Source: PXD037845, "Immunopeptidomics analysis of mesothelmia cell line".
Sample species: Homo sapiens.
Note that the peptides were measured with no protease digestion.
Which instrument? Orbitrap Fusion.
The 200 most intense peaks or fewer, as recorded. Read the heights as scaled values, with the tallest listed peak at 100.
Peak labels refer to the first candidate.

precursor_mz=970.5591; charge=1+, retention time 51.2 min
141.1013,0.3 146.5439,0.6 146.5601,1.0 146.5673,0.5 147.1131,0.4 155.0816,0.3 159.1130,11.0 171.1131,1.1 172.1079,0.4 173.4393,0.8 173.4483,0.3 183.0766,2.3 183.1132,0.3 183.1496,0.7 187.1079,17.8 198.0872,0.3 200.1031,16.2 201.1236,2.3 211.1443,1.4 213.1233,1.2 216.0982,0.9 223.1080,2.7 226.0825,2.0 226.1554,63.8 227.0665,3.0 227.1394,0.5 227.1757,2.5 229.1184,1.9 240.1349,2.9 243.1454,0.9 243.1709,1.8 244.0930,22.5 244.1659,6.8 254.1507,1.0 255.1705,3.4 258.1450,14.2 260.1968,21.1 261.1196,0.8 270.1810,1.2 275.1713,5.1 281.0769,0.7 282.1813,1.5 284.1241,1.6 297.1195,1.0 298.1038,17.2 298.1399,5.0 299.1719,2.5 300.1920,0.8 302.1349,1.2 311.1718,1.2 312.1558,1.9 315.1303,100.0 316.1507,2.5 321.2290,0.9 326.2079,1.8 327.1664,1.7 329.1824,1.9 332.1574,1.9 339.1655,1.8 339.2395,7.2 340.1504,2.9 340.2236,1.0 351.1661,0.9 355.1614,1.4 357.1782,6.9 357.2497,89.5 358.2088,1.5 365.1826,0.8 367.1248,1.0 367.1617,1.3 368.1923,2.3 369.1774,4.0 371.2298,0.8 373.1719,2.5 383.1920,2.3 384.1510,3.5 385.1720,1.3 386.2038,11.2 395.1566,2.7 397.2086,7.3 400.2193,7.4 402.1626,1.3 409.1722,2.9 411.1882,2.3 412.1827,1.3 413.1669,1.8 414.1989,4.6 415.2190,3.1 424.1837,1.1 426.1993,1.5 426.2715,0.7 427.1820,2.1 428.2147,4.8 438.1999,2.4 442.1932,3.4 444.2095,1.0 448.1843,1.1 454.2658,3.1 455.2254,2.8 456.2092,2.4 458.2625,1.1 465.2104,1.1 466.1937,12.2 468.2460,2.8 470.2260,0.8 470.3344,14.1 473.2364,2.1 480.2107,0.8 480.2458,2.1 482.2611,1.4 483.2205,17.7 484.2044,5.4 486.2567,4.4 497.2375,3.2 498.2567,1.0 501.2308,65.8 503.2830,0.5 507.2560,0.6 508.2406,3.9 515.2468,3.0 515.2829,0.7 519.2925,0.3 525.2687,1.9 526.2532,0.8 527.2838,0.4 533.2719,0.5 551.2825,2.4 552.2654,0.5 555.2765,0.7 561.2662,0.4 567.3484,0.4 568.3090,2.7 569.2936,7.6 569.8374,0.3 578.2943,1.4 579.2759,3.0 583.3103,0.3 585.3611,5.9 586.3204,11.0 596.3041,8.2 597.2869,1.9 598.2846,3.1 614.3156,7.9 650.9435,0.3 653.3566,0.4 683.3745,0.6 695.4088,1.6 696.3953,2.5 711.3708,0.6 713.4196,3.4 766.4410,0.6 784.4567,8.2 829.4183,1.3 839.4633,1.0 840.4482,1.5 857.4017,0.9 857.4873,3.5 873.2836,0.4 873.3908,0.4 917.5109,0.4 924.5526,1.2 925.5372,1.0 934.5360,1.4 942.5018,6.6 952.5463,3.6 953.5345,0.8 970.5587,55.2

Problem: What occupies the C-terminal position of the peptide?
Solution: Leucine or isoleucine, i.e. L/I.

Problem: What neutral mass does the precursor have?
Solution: 969.552 Da, found by subtracting 1.00728 from the m/z and multiplying the difference by 1.

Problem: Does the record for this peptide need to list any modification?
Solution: Modifications to report: none.

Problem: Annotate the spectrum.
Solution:
260.1968 → y2
357.2497 → y3
470.3344 → y4
585.3611 → y5
713.4196 → y6
784.4567 → y7
187.1079 → b2
258.1450 → b3
386.2038 → b4
501.2308 → b5
614.3156 → b6
711.3708 → b7
839.4633 → b8
339.2395 → y3-H2O
567.3484 → y5-H2O
695.4088 → y6-H2O
696.3953 → y6-NH3
766.4410 → y7-H2O
368.1923 → b4-H2O
369.1774 → b4-NH3
483.2205 → b5-H2O
484.2044 → b5-NH3
596.3041 → b6-H2O
597.2869 → b6-NH3
159.1130 → a2
358.2088 → a4
473.2364 → a5
586.3204 → a6
683.3745 → a7
952.5463 → precursor-H2O
953.5345 → precursor-NH3
970.5587 → precursor
171.1131 → int. VA
172.1079 → int. AQ-CO
183.1496 → int. IP-CO
200.1031 → int. AQ
201.1236 → int. DI-CO
211.1443 → int. IP
216.0982 → int. QD-CO
226.1554 → int. PK
229.1184 → int. DI
244.0930 → int. QD
299.1719 → int. VAQ
315.1303 → int. AQD
357.1782 → int. QDI
414.1989 → int. VAQD
428.2147 → int. AQDI
454.2658 → int. DIPK

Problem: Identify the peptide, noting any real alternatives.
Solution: SVAQDIPKL [secure]

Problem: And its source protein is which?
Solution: Dual specificity protein phosphatase 3 (DUSP3, P51452), residues 43 to 51.

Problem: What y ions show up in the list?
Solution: y2, y3, y4, y5, y6 and y7.

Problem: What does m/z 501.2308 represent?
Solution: The identity of the m/z 501.2308 peak is b5: the first 5 residues (SVAQD), charge 1+.